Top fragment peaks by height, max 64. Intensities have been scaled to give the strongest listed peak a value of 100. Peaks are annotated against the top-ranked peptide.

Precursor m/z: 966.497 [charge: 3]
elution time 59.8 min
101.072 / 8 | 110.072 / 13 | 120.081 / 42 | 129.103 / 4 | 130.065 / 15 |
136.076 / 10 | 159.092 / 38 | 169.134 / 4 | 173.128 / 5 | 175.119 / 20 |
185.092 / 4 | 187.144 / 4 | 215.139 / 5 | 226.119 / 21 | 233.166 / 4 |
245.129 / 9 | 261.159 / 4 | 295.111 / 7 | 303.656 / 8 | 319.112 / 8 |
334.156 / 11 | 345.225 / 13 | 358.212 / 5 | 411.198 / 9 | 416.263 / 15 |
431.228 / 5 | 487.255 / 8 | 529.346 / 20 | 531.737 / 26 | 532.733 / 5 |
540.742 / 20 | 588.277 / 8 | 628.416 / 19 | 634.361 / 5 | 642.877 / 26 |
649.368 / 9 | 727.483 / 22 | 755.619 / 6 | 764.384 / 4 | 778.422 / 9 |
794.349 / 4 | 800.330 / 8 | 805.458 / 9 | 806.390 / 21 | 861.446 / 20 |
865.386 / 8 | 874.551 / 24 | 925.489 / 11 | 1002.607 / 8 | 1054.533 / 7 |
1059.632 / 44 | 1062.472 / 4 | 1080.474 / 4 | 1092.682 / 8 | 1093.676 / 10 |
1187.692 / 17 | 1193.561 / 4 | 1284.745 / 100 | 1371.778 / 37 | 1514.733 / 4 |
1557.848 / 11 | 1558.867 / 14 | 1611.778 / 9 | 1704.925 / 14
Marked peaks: 1284.745 [y12+] | 1059.632 [y10+] | 120.081 [Imm-F] | 159.092 [Imm-W] | 1371.778 [y13+] | 531.737 [b9-H2O++] | 642.877 [y12++] | 874.551 [y8+] | 727.483 [y7+] | 226.119 [int(PQ)] | 175.119 [y1+] | 540.742 [b9++] | 529.346 [y5+] | 628.416 [y6+] | 1187.692 [y11+] | 416.263 [y4+] | 1704.925 [y15+] | 345.225 [y3+] | 334.156 [int(FW)] | 1557.848 [y14+] | 411.198 [int(PQGQ)] | 1002.607 [y9+] | 101.072 [Imm-Q] | 865.386 [b7+] | 588.277 [b10-H2O++] | 295.111 [b2+] | 634.361 [y12-NH3++] | 215.139 [int(TI)] | 185.092 [int(SP)] | 1193.561 [b10+] | 1062.472 [b9-H2O+] | 1080.474 [b9+] | 261.159 [int(IF)] | 794.349 [b6+] | 233.166 [int(IF-CO)] | 187.144 [int(TI-CO)]
ID: M[Oxidation]FDKQQANTIFWSPQGQFVVLAGLR
Match confidence: confident
Runners-up: n/a
Modified residues: oxidation on M1
Monoisotopic mass: 2896.4694 Da
Share of listed intensity explained: 72%
Bond coverage: 18 of 24
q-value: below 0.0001
Protein: Eukaryotic translation initiation factor 3 subunit B (EIF3B, P55884)
Position in protein: 605-629
Neutral mass: 2896.469 Da
Order not fixed by the main ion series: M1-F2, D3-Q6, N8-T9, G23-L24

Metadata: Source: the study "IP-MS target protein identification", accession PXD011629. Experimental condition: material: SDS-PAGE gel band of immunoprecipitate; treatment: immunoprecipitation with monoclonal antibody; extract: antibody pull-down, in-gel digest. Proteins were subjected to digestion with trypsin. Fragmentation was carried out by HCD.